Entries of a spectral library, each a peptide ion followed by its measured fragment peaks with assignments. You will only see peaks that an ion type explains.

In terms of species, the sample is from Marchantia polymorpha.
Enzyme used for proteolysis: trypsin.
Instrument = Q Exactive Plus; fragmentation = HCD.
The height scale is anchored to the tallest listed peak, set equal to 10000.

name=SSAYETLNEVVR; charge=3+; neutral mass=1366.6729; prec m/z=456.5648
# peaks
616.340/10000 y(5)
136.075/5444 imm. Y
373.254/4309 y(3)
502.297/4250 y(4)
274.187/3979 y(2)
175.118/3743 y(1)
102.055/2852 imm. E
599.314/2810 y(5)-17
147.076/2394 a(2)
207.112/2115 internal AY-28
228.097/1832 b(3)-18
175.071/1482 b(2)
293.112/1411 internal YE
246.108/1224 b(3)
235.107/1212 internal AY
830.468/1064 y(7)
244.092/999 internal NE
376.150/976 internal YET-18
621.250/970 b(6)-18
729.422/933 y(6)
187.144/820 internal TL-28
381.177/804 a(4)
712.395/756 y(6)-17
157.060/714 b(2)-18
959.508/712 y(8)
343.161/696 internal NEV
639.257/693 b(6)
394.161/661 internal YET
257.159/646 y(2)-17
409.170/604 b(4)
538.213/569 b(5)
158.092/550 y(1)-17
213.086/483 internal ET-18
216.098/455 internal NE-28
215.138/437 internal TL
226.082/430 internal NE-18
231.096/426 internal ET
300.157/425 y(5)-17(2+)
228.134/424 internal LN
941.504/404 y(8)-18
364.147/403 internal AYE
520.202/402 b(5)-18
265.117/402 internal YE-28
Confidence in the match: 0.99

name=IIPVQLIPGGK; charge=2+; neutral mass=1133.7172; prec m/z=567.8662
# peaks
358.208/10000 y(4)
454.781/9600 y(9)(2+)
199.180/7300 a(2)
169.133/6738 internal PV-28
712.434/5132 y(7)
438.271/4563 internal IPVQ
197.128/4026 internal PV
908.554/3799 y(9)
325.186/3315 internal PVQ
551.355/2212 b(5)
584.376/2133 y(6)
227.175/1798 b(2)
811.503/1770 y(8)
695.409/1564 y(7)-17
187.107/1453 y(2)-17
471.291/1398 y(5)
129.102/1068 y(1)-18
147.113/1068 y(1)
101.071/909 imm. Q
261.156/612 y(3)
340.197/575 y(4)-18
446.268/527 y(9)-17(2+)
204.133/520 y(2)
130.086/517 y(1)-17
523.358/502 a(5)
242.149/450 internal QL
Confidence in the match: 0.99

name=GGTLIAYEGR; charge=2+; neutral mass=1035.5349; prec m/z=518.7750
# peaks
595.281/10000 y(5)
708.365/7100 y(6)
524.244/2915 y(4)
311.170/2786 b(4)-18
216.097/2404 b(3)
232.140/1853 y(2)
329.181/1588 b(4)
198.087/1361 b(3)-18
301.186/1169 a(4)
175.118/1107 y(1)
821.448/1042 y(7)
215.138/923 internal TL
187.143/891 internal TL-28
199.180/631 internal LI-28
136.075/629 imm. Y
361.183/625 y(3)
424.255/478 b(5)-18
197.128/420 internal TL-18
188.102/368 a(3)
227.175/353 internal LI
158.092/351 y(1)-17
452.747/304 y(8)-18(2+)
509.766/273 prec-18(2+)
Confidence in the match: 0.99

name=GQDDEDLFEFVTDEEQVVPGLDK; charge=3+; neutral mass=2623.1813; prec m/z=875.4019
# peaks
529.298/10000 y(5)
628.366/2233 y(6)
120.079/1643 imm. F
383.192/1224 internal PGLD
262.139/1047 y(2)
727.433/903 y(7)
1329.651/707 y(12)
186.087/684 b(2)
773.290/662 b(7)
1049.401/637 b(9)
511.287/573 y(5)-18
245.076/542 internal DE
217.082/537 internal TD
855.495/525 y(8)
346.124/490 internal TDE
984.535/489 y(9)
277.118/478 internal FE
432.246/447 y(4)
920.361/428 b(8)
1228.607/401 y(11)
1196.474/391 b(10)
147.113/354 y(1)
101.070/345 imm. Q
102.054/343 imm. E
268.165/331 internal PGL
169.061/314 b(2)-17
838.471/301 y(8)-17
475.169/282 internal TDEE
375.224/273 y(3)
1295.542/264 b(11)
240.097/262 internal EQ-18
642.196/261 b(6)-18
360.103/260 internal DDE
258.108/258 internal EQ
1113.580/254 y(10)
545.181/253 b(5)
259.090/251 internal EE
660.209/250 b(6)
219.149/248 internal FV-28
424.186/242 internal FEF
374.119/233 internal DEE
902.345/222 b(8)-18
419.245/222 y(8)-18(2+)
416.140/211 b(4)
301.114/210 b(3)
387.150/209 internal EEQ
369.140/201 internal EEQ-18
755.285/198 b(7)-18
1031.397/193 b(9)-18
129.100/192 y(1)-18
247.143/185 internal FV
Confidence in the match: 0.99

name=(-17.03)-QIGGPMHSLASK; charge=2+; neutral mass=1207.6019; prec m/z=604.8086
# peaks
129.103/10000 y(1)-18
147.113/8617 y(1)
130.086/5404 y(1)-17
234.145/4609 y(2)
492.750/3358 y(10)(2+)
975.460/3221 b(10)
197.128/2615 a(2)
505.298/2503 y(5)
436.222/2432 b(5)
642.360/2432 y(6)
904.429/2330 b(9)
216.134/2169 y(2)-18
110.072/2123 imm. H
101.071/2082 imm. Q
339.165/2077 b(4)
282.146/2061 b(3)
435.728/1996 y(8)(2+)
791.341/1837 b(8)
228.134/1672 internal IGG
305.182/1658 y(3)
104.053/1485 imm. M
870.445/1472 y(8)
254.148/1448 a(3)
Confidence in the match: 0.99